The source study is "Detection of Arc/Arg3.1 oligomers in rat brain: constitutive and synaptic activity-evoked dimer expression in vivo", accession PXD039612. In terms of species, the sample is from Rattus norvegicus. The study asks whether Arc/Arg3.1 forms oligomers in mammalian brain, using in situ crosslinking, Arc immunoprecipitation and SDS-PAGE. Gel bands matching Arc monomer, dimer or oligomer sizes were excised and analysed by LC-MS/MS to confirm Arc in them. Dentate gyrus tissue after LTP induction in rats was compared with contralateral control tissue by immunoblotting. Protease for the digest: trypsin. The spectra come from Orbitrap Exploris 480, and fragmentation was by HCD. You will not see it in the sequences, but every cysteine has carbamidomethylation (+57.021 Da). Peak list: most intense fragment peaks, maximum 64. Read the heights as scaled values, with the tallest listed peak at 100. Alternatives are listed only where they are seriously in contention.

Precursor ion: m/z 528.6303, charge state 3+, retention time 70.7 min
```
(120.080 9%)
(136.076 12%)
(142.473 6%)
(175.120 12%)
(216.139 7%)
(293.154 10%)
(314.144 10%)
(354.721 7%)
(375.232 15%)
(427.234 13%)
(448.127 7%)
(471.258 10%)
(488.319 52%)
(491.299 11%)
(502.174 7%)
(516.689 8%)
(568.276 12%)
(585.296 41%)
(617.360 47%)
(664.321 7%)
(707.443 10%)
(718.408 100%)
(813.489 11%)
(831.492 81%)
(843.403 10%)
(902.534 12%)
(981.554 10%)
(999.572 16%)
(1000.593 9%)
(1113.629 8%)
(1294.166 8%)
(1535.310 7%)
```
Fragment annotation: y1 at 175.120, internal-QAN at 314.144, y3 at 375.232, b5 at 471.258, y4 at 488.319, y9-H2O++ at 491.299, b6-NH3 at 568.276, b6 at 585.296, y5 at 617.360, y6 at 718.408, y7-H2O at 813.489, y7 at 831.492, y8 at 902.534, y9-H2O at 981.554, y9 at 999.572, y10 at 1113.629
Top hit: SAIQANPALTELSLR
Confidence: 0.99
Mods: none
Calculated mass: 1582.8679 Da
Mass error: +0.8 ppm
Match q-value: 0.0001
Protein's organism: Rattus norvegicus
Observed mass: 1582.869 Da